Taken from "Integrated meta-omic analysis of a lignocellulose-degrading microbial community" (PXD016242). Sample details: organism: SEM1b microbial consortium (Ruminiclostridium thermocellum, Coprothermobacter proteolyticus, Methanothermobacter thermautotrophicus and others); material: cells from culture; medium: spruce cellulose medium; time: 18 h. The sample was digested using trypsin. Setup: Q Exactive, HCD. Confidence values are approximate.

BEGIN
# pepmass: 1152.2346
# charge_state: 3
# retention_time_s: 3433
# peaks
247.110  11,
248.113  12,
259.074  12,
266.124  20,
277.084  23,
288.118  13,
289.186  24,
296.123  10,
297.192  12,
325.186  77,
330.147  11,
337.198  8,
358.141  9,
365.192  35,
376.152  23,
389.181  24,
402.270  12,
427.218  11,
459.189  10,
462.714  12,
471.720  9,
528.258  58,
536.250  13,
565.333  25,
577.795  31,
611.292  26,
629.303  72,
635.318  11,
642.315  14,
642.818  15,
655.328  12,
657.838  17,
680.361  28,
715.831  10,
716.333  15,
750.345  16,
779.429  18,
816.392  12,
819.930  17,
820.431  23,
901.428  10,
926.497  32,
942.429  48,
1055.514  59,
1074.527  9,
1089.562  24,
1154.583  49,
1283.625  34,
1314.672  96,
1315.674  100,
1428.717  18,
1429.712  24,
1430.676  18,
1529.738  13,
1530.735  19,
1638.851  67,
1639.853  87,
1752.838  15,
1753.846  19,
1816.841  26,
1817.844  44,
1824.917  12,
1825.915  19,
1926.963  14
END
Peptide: HGAVYTPSELVEM[Oxidation]VTGEPLNPQYFVDYLAAK (99%)
Mods: oxidation on M13; Formula: C158H236N36O49S; Theoretical neutral mass: 3453.6803 Da; Precursor mass error: +0.5 ppm; Matched intensity: 94%; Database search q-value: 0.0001
Fragment ions:
247.11,internal M[Oxidation]V
248.11,b3-H2O+
259.07,internal EM[Oxidation]-H2O
266.12,b3+
277.08,internal EM[Oxidation]
288.12,internal TGE
289.19,y3+
325.19,internal PLN
337.20,a4+
358.14,internal VEM[Oxidation]-H2O
365.19,b4+
376.15,internal VEM[Oxidation]
389.18,internal PQY
402.27,y4+
427.22,internal PSEL
462.71,b9-H2O++
471.72,b9++
528.26,b5+
536.25,internal PQYF
565.33,y5+
577.80,b11++
611.29,b6-H2O+
629.30,b6+
635.32,internal PQYFV
642.32,b12++
642.82,b12++ iso1
655.33,internal PSELVE
657.84,y11++
680.36,y6+
715.83,b13++
716.33,b13++ iso1
750.35,internal PQYFVD
779.43,y7+
819.93,y14++
820.43,y14++ iso1
926.50,y8+
942.43,b9+
1055.51,b10+
1089.56,y9+
1154.58,b11+
1283.63,b12+
1314.67,y11+
1315.67,y11+ iso1
1428.72,y12+
1429.71,y12+ iso1
1529.74,b14+
1530.74,b14+ iso1
1638.85,y14+
1639.85,y14+ iso1
1752.84,b17-CH4SO+
1753.85,b17-CH4SO+ iso1
1816.84,b17+
1817.84,b17+ iso1
1824.92,y16+
1825.92,y16+ iso1